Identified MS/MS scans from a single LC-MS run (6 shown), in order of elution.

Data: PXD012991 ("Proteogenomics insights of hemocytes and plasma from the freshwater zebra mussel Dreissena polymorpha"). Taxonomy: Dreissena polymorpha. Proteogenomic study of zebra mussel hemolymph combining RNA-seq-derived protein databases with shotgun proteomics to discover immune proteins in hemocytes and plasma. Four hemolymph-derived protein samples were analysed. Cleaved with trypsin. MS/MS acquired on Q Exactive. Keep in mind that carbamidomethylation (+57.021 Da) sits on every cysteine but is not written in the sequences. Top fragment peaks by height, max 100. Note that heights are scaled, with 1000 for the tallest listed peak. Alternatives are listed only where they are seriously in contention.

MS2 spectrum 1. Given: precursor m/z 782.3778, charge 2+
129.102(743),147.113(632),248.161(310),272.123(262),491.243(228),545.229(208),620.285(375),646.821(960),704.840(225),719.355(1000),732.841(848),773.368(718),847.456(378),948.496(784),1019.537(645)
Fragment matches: 147.113 y1 +K; 248.161 y2 +T; 491.243 y4 +EN; 620.285 y5 +E; 719.355 y6 +V; 847.456 y7 +K; 948.496 y8 +T; 1019.537 y9 +A; 646.821 y12 2+ +SGE; 732.841 y14 2+ +GD; 272.123 b3 +VGD; 129.102 a2; 773.368 precursor-H2O 2+
Peptide candidates: {"VGDSGEATKVEENTK": "confident, 99%"}
Mods: none; Elemental formula: C63H106N18O28; Intensity explained: 95%; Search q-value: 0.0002

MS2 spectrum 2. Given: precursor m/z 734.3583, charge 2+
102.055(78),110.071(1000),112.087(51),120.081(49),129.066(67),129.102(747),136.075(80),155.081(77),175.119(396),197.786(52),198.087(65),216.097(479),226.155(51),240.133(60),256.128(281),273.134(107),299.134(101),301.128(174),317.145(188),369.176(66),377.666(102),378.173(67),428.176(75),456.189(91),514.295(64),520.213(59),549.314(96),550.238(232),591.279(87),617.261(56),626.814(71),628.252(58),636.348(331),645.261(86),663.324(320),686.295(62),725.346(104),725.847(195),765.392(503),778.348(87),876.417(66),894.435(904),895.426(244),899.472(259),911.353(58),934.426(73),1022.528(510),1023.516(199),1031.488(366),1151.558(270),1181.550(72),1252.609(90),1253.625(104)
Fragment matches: 175.119 y1 +R; 549.314 y5; 636.348 y6 +S; 765.392 y7 +E; 894.435 y8 +E; 1022.528 y9 +K; 1151.558 y10 +E; 1252.609 y11 +T; 626.814 y11 2+; 216.097 b2 +TN; 317.145 b3 +T; 876.417 y8-H2O; 198.087 b2-H2O; 299.134 b3-H2O; 428.176 b4-H2O; 686.295 b6-NH3; 725.346 precursor-H2O 2+; 725.847 precursor-NH3 2+; 102.055 immonium E; 112.087 immonium R-NH3; 120.081 immonium F
Peptide candidates: {"TNTEKEESGGFLR": "confident, 99%"}
Mods: none; Elemental formula: C61H98N18O24; Intensity explained: 46%; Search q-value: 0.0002; Species: Dreissena polymorpha

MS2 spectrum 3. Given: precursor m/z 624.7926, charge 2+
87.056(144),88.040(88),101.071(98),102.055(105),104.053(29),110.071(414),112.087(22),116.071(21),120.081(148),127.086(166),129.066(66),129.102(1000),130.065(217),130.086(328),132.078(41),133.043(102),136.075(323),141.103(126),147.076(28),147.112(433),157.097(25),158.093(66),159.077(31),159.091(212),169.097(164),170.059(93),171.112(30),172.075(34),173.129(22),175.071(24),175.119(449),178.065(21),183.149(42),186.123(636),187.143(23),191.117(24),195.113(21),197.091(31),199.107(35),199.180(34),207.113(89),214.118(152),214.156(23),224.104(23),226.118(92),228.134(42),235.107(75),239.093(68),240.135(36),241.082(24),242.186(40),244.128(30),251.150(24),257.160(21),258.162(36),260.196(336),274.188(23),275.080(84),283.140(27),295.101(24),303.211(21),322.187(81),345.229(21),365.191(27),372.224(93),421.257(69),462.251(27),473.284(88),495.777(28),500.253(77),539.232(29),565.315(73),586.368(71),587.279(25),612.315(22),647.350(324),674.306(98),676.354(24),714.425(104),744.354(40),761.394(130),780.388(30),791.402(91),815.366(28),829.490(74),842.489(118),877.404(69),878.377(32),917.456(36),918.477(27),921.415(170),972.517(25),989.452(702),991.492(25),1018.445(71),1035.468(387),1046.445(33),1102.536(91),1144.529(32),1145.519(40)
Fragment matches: 175.119 y1 +R; 322.187 y2 +F; 421.257 y3 +V; 647.350 y5 +PE; 761.394 y6 +N; 921.415 y7 +C; 1035.468 y8 +N; 214.118 b2 +NV; 158.093 y1-NH3; 1018.445 y8-NH3; 197.091 b2-NH3; 87.056 a1; 186.123 a2; 102.055 immonium E; 112.087 immonium R-NH3; 120.081 immonium F; 133.043 immonium C(cam)
Peptide candidates: {"NVNCNPEVFR": "confident, 99%"}
Mods: only the fixed ones; Elemental formula: C52H81N17O17S; Intensity explained: 29%; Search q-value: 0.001

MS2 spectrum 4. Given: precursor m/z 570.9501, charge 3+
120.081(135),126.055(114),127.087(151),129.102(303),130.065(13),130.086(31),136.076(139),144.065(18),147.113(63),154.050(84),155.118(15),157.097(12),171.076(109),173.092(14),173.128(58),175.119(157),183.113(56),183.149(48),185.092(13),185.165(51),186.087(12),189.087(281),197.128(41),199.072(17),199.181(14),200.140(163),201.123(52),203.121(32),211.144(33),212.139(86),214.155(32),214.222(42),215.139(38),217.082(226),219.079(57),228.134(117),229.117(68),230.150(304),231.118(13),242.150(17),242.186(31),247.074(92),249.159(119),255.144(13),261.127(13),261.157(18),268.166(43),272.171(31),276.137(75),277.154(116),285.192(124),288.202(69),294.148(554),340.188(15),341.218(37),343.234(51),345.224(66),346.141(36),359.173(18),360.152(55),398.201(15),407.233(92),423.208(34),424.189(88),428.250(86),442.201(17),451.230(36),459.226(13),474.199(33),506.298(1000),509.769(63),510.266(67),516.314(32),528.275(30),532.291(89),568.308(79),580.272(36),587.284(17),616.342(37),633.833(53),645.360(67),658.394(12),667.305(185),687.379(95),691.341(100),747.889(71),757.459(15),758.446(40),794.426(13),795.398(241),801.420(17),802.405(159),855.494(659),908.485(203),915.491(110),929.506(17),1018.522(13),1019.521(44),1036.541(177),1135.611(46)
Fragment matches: 175.119 y1 +R; 451.230 y3 +FE; 580.272 y4 +E; 667.305 y5 +S; 795.398 y6 +K; 398.201 y6 2+; 908.485 y7 +I; 1036.541 y8 +Q; 1135.611 y9 +V; 568.308 y9 2+; 633.833 y10 2+ +M; 691.341 y11 2+ +D; 747.889 y12 2+ +I; 217.082 b2 +SE; 1018.522 y8-H2O; 1019.521 y8-NH3; 509.769 y8-H2O 2+; 510.266 y8-NH3 2+; 199.072 b2-H2O; 189.087 a2; 346.141 int(DMV); 359.173 int(MVQ); 459.226 int(IDMV); 474.199 int(DMVQ); 120.081 immonium F
Peptide candidates: {"SEIDMVQIKSEFER": "confident, 99%"}
Mods: none; Elemental formula: C73H119N19O26S; Intensity explained: 26%; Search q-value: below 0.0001; Species: Dreissena polymorpha
Looks chimeric with: NLIDAGVDGLR (2+, m/z 571.81): 228.134 b2; 288.202 y2; 341.218 b3; 345.224 y3; 616.342 y6; 687.379 y7; 802.405 y8; 915.491 y9

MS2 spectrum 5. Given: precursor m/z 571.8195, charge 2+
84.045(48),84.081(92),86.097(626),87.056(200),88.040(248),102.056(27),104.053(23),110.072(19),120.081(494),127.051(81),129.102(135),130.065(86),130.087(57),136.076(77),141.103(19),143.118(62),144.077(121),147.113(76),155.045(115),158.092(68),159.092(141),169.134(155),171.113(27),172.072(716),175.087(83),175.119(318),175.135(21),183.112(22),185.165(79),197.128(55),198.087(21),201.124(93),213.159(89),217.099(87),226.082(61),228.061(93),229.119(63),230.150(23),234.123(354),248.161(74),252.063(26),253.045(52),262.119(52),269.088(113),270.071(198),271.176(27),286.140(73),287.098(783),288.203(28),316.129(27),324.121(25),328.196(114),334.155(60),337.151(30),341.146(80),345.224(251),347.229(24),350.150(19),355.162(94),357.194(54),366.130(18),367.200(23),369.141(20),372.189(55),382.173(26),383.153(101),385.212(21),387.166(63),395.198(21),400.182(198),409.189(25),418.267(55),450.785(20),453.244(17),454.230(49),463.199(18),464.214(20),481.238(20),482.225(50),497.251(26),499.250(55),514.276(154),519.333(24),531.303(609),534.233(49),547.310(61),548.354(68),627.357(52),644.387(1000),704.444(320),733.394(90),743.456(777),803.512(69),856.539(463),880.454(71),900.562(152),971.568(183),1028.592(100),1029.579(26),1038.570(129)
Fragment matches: 175.119 y1 +R; 288.203 y2 +I; 345.224 y3 +G; 531.303 y4 +W; 644.387 y5 +I; 743.456 y6 +V; 856.539 y7 +L; 971.568 y8 +D; 1028.592 y9 +G; 172.072 b2 +NG; 287.098 b3 +D; 400.182 b4 +L; 499.250 b5 +V; 158.092 y1-NH3; 271.176 y2-NH3; 328.196 y3-NH3; 514.276 y4-NH3; 627.357 y5-NH3; 155.045 b2-NH3; 269.088 b3-H2O; 270.071 b3-NH3; 382.173 b4-H2O; 383.153 b4-NH3; 481.238 b5-H2O; 482.225 b5-NH3; 87.056 a1; 144.077 a2; 372.189 a4; 143.118 int(GI-CO); 171.113 int(GI); 185.165 int(LV-CO); 201.124 int(DL-CO); 213.159 int(LV); 229.119 int(DL); 286.140 int(GDL); 357.194 int(IWG); 86.097 immonium L/I; 88.040 immonium D; 159.092 immonium W
Peptide candidates: {"NGDLVIWGIR": "probable, 95%"}
Mods: none; Elemental formula: C52H83N15O14; Intensity explained: 67%; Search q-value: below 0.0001
Looks chimeric with: ENPVGVFLIR (2+, m/z 572.33): 341.146 b3; 548.354 y4; 704.444 y6; 803.512 y7; 900.562 y8

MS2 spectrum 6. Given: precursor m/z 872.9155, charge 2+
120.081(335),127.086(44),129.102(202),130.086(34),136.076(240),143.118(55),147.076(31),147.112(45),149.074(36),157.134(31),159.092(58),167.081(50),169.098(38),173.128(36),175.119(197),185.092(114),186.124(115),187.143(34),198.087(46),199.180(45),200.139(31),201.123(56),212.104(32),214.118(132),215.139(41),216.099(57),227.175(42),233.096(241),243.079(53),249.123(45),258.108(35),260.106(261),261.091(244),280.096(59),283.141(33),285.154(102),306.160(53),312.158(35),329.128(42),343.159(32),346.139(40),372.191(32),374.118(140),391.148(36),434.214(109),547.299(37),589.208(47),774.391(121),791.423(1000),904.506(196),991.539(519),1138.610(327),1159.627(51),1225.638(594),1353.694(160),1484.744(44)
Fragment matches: 175.119 y1 +R; 306.160 y2 +M; 434.214 y3 +Q; 547.299 y4 +L; 791.423 y6 +PF; 904.506 y7 +L; 991.539 y8 +S; 1138.610 y9 +F; 1225.638 y10 +S; 1353.694 y11 +Q; 1484.744 y12 +M; 261.091 b2 +EM; 774.391 y6-NH3; 243.079 b2-H2O; 374.118 b3-H2O; 589.208 b5-H2O; 233.096 a2; 173.128 int(SL-CO); 198.087 int(QS-H2O); 201.123 int(SL); 216.099 int(QS); 260.106 int(MQ); 391.148 int(MMQ); 120.081 immonium F
Peptide candidates: {"EMMQSFSLPFLQMR": "confident, 99%"}
Mods: none; Elemental formula: C77H121N19O21S3; Intensity explained: 72%; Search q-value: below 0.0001